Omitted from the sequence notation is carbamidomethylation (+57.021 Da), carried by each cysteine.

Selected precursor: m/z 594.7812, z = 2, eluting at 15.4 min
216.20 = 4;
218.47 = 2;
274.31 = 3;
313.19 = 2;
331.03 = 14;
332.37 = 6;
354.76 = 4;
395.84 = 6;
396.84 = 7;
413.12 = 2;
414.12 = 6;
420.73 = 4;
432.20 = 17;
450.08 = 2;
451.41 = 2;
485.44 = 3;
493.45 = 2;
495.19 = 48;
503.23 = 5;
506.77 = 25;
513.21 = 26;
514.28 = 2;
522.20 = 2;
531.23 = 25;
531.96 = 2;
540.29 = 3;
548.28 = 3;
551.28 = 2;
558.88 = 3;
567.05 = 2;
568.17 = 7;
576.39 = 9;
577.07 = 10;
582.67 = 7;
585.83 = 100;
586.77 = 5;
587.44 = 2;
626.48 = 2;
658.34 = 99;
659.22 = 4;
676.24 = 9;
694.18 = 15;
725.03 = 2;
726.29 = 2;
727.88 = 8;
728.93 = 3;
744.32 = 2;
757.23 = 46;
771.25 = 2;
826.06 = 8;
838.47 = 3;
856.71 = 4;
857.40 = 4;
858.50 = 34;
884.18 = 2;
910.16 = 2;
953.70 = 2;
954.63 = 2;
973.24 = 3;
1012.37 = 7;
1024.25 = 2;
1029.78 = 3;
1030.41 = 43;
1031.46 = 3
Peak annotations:
- 495.19: y4
- 658.34: y5
- 757.23: y6
- 858.50: y7
- 1030.41: y9
- 551.28: y10++
- 216.20: b3
- 331.03: b4
- 432.20: b5
- 531.23: b6
- 694.18: b7
- 857.40: b8
- 1012.37: y9-H2O
- 506.77: y9-H2O++
- 414.12: b5-H2O
- 513.21: b6-H2O
- 676.24: b7-H2O
- 503.23: a6
- 585.83: precursor-H2O++
- 514.28: b6-H2O isotope
- 659.22: y5 isotope
- 1031.46: y9 isotope
Suggested sequence: SAGDTVYYNAK
Confidence in the match: 99%
Modified residues: none
Formula: C52H77N13O19
Protein match: Cell wall hydrolase/muramidase (acm2, F9URD9)
Protein positions: 672-682
Protein's organism: Lactiplantibacillus plantarum
Precursor neutral mass: 1187.548 Da

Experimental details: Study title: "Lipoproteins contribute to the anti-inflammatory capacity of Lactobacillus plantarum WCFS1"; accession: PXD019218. Origin (species): Lactiplantibacillus plantarum WCFS1. Culture supernatant proteins TCA-precipitated, SDS-PAGE, five gel slices per sample, in-gel trypsin digestion, C18 cleanup, nanoLC (EASY-nLC) on LTQ Orbitrap XL, label-free quantitation. The protein sample was treated with trypsin for digestion. Fragmentation type: CID. Low-resolution MS/MS; allow 0.5 m/z on fragment masses.